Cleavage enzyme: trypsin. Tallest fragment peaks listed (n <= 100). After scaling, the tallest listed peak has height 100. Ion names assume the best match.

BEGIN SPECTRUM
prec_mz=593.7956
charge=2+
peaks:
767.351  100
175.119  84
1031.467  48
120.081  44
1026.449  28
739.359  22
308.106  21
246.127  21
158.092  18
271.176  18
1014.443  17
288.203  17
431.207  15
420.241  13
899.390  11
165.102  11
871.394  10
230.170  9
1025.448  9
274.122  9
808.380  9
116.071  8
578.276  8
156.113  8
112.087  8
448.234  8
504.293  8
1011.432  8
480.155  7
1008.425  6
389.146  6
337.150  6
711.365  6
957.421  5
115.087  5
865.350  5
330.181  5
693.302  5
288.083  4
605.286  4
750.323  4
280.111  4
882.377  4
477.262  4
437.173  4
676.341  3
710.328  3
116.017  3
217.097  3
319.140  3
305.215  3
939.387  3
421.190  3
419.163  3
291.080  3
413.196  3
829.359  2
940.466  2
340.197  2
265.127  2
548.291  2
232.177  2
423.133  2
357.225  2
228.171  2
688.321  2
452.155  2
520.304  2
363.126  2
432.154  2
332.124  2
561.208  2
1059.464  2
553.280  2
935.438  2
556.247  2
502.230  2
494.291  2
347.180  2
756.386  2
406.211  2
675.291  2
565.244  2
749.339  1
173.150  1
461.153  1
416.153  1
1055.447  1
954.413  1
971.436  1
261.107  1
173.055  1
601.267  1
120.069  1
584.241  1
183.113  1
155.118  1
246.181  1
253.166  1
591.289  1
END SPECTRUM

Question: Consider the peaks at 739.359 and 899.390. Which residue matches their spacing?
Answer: The gap is 160.031, which matches cysteine (C) with carbamidomethylation, residue mass 160.031.

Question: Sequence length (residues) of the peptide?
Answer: 7 amino acid residues.

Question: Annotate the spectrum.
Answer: 175.119 y1 | 288.203 y2 | 448.234 y3 | 710.328 y5 | 767.351 y6 | 420.241 b1 | 477.262 b2 | 739.359 b4 | 899.390 b5 | 158.092 y1-NH3 | 271.176 y2-NH3 | 431.207 y3-NH3 | 578.276 y4-NH3 | 693.302 y5-NH3 | 749.339 y6-H2O | 750.323 y6-NH3 | 711.365 a4 | 871.394 a5 | 173.055 int. GD | 246.127 int. C[Carbamidomethyl]I-CO | 274.122 int. C[Carbamidomethyl]I | 280.111 int. FC[Carbamidomethyl]-CO | 308.106 int. FC[Carbamidomethyl] | 421.190 int. FC[Carbamidomethyl]I | 423.133 int. DFC[Carbamidomethyl] | 480.155 int. GDFC[Carbamidomethyl] | 112.087 immonium R-NH3 | 120.081 immonium F | 305.215 tag ion

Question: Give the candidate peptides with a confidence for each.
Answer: [TMTpro]-DGDFC[Carbamidomethyl]IR (98%)